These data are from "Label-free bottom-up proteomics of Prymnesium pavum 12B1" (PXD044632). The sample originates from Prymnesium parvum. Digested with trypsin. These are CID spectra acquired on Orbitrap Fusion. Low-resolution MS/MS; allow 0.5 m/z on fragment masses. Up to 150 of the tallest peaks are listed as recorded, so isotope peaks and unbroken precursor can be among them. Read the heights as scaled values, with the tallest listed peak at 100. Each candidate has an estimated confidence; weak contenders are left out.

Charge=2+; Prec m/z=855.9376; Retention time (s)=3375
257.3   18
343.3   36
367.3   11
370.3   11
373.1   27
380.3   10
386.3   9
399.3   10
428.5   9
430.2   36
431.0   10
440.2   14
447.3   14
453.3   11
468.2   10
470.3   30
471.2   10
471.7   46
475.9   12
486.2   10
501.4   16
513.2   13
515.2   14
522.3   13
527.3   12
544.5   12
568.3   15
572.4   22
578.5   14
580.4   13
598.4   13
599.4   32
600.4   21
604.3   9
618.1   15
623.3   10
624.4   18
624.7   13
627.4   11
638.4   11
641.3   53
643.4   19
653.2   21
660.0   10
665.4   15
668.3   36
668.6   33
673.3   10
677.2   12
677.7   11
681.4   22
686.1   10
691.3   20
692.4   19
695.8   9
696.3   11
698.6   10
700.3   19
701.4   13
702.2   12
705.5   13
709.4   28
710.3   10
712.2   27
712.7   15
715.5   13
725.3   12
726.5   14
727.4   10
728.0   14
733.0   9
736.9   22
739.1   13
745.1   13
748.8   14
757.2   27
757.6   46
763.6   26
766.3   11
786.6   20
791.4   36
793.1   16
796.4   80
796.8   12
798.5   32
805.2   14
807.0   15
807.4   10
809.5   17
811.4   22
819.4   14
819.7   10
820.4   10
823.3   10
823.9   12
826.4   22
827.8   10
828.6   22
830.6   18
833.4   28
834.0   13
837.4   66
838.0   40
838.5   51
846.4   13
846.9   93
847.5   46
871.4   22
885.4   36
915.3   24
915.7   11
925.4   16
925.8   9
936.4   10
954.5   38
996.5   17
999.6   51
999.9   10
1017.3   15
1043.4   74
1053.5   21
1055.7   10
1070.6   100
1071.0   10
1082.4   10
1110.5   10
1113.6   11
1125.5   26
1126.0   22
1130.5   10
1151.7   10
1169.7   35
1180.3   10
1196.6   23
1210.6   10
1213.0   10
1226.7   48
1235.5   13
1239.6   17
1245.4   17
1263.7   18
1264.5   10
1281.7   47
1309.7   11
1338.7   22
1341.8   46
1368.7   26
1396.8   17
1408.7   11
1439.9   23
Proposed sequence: GQALDGVANGAGGAAASPVK
Assignment confidence: very strong
Formula: C71H119N23O26; Theoretical neutral mass: 1709.8697 Da; Precursor mass error: -5.3 ppm; Explained intensity: 31%; Bond coverage: 15 of 19; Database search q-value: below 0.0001; Observed mass: 1709.861 Da
Annotation: [(1070.6, "y13"), (846.9, "precursor-H2O++"), (641.3, "b7"), (999.6, "y12"), (1226.7, "y15"), (1281.7, "b16"), (1341.8, "y16"), (757.6, "y9"), (954.5, "b11"), (343.3, "y3"), (430.2, "y4"), (885.4, "y11"), (1169.7, "y14"), (798.5, "a9"), (763.6, "y18++"), (1368.7, "b17"), (826.4, "b9"), (572.4, "y6"), (700.3, "y8"), (643.4, "y7"), (257.3, "b3"), (624.4, "b7-NH3"), (809.5, "b9-NH3"), (501.4, "y5"), (370.3, "b4"), (1151.7, "y14-H2O"), (1210.6, "b15"), (468.2, "b5-NH3"), (623.3, "b7-H2O")]